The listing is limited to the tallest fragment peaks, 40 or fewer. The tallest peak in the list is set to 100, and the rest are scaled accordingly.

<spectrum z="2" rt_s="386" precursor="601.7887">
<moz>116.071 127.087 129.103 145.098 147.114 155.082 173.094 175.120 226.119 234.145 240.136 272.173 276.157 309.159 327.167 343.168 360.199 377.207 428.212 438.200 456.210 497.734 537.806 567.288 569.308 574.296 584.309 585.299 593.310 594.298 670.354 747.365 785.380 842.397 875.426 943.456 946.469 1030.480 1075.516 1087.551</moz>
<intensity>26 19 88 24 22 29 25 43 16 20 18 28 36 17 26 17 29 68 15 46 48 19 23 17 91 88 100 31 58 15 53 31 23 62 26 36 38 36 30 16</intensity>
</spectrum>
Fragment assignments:
175.12	y1
272.17	y2
569.31	y5
670.35	y6
785.38	y7
842.40	y8
943.46	y9
1030.48	y10
173.09	b2
327.17	y6-NH3²⁺
155.08	b2-H2O
343.17	b4-H2O
145.10	a2
Ranking: {"ATSTGDTPEAPR": "99%"}
Modified residues: none
Calculated monoisotopic mass: 1201.5575 Da
Mass error: +4.4 ppm
Intensity explained: 34%
Backbone bonds with an ion: 8 of 11
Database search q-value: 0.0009
Species: Acididesulfobacillus acetoxydans
Neutral mass: 1201.563 Da
Peptide ends: one end was not made by the enzyme
Residues the ladder does not order: A1-T2, P8-A10

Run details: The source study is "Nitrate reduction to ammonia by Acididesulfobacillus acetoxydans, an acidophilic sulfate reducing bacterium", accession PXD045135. Sample origin: Acididesulfobacillus acetoxydans. Sample conditions: strain: DSM 29876; material: cells; medium: anoxic basal medium with glycerol and yeast extract; time: mid-exponential phase; treatment: sulfate as electron acceptor (20 mM sulfate). Proteolysis: trypsin. Instrument used: Orbitrap Exploris 480. Fragmentation used: HCD.